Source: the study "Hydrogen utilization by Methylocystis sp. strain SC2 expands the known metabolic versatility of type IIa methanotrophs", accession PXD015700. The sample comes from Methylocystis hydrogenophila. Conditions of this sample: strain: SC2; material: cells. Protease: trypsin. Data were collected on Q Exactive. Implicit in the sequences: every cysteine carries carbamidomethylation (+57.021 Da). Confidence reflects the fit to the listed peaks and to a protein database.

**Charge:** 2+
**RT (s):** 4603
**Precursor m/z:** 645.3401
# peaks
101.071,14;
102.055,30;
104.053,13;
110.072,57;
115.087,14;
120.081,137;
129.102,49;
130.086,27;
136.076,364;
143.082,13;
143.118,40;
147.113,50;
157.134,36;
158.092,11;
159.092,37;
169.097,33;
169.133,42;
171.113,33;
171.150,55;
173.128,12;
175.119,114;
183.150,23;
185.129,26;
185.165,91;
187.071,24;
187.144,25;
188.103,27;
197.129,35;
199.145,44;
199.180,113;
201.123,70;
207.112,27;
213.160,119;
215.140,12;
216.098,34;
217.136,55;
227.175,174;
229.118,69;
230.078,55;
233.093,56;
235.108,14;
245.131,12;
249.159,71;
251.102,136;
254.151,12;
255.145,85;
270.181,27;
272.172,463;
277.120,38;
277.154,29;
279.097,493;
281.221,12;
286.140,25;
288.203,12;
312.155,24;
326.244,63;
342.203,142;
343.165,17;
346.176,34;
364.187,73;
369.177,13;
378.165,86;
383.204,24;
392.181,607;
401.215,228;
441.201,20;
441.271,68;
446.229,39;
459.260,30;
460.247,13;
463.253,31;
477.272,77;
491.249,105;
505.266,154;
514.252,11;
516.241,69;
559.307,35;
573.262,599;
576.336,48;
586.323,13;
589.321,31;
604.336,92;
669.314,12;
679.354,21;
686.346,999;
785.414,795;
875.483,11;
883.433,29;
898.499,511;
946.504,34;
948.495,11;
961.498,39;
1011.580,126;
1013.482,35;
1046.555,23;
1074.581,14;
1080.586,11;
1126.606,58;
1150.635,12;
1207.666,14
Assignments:
imm E: 102.055
imm Y: 136.076
int(IG-CO): 143.118
y1-NH3: 158.092
int(IG): 171.113
y1: 175.119
int(LV-CO): 185.165
int(IL-CO): 199.180
int(DI-CO): 201.123
int(LV): 213.160
int(IL): 227.175
int(DI): 229.118
a2: 251.102
y2-NH3: 255.145
int(VIG): 270.181
y2: 272.172
b2: 279.097
int(IGD): 286.140
int(ILV): 326.244
int(DIL): 342.203
a3: 364.187
y3-H2O: 383.204
b3: 392.181
y3: 401.215
int(DILV): 441.271
a4: 477.272
b4: 505.266
y4: 516.241
y5: 573.262
a5: 576.336
b5-H2O: 586.323
b5: 604.336
y6-NH3: 669.314
y6: 686.346
y7: 785.414
y8: 898.499
y9: 1011.580
y10: 1126.606
Sequence: YDILVIGDEPR
Posterior probability: 0.99
Lower-ranked matches: none close
Modified residues: none
Error: -0.5 ppm
Backbone bonds with an ion: 10 of 10
Precursor neutral mass: 1288.666 Da